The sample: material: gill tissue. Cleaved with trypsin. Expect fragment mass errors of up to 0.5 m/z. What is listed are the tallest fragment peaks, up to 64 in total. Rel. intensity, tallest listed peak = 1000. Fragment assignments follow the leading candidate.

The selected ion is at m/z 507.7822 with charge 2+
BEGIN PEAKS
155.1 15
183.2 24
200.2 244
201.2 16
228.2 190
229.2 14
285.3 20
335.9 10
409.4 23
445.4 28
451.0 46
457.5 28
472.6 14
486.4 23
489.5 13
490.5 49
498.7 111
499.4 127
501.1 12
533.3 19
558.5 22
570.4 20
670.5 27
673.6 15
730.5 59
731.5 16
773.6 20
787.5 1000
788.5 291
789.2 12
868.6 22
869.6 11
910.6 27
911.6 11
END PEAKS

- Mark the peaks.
  445.4 → y5
558.5 → y6
730.5 → y8
787.5 → y9
451.0 → y10++
228.2 → b2
285.3 → b3
457.5 → b5
570.4 → b6
868.6 → b10
200.2 → a2
498.7 → precursor-H2O++
731.5 → y8 iso1
788.5 → y9 iso1
869.6 → b10 iso1

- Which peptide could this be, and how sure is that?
  NIGGDLGGAIK
Confidence: confident

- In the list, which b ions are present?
  b2, b3, b5, b6 and b10.